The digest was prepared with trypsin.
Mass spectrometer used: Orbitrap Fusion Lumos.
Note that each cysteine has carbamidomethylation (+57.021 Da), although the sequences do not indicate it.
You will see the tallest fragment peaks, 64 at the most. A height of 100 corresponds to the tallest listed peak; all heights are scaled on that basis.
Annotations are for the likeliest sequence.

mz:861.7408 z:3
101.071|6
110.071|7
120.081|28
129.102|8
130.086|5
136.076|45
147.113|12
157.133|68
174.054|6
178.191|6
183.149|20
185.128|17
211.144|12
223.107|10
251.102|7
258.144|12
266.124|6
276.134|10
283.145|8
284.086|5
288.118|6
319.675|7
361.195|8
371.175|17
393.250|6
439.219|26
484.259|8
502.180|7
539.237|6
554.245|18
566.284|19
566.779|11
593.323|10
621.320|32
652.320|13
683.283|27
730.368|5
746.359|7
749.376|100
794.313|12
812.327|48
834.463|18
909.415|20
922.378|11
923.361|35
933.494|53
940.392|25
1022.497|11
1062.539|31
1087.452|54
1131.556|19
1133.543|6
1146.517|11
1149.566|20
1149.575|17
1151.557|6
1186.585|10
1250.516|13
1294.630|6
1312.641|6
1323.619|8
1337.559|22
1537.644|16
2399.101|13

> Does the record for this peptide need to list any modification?
No, nothing to report.

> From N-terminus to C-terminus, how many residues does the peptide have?
Residue count: 21.

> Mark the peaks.
ion	m/z
immonium Q	101.071
immonium H	110.071
immonium F	120.081
y1-H2O+	129.102
y1-NH3+	130.086
immonium Y	136.076
y1+	147.113
a2+	157.133
int LP-CO	183.149
b2+	185.128
int LP	211.144
int SY-CO	223.107
int SY	251.102
y2-H2O+	258.144
int HQ	266.124
int FQ	276.134
int AES	288.118
int PLC	371.175
y3+	439.219
int LPLC	484.259
int QEED	502.180
int CLHQ	539.237
y4+	554.245
int PLCLH	621.320
y5+	683.283
int PLCLHQ	749.376
y6-H2O+	794.313
y6+	812.327
y7-H2O+	922.378
y7-NH3+	923.361
b8+	933.494
y7+	940.392
y8+	1087.452
y9+	1250.516
y10+	1337.559
y12+	1537.644
y19+	2399.101

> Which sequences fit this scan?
{"ALPLCLHQIAESYFQEEDYEK": "99%"}

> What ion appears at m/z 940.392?
That's y7+ at m/z 940.392, in other words the last 7 residues (QEEDYEK), charge 1+.

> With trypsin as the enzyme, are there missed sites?
No missed cleavages.

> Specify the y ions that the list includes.
y1, y3, y4, y5, y6, y7, y8, y9, y10, y12 and y19.

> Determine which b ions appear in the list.
b2 and b8.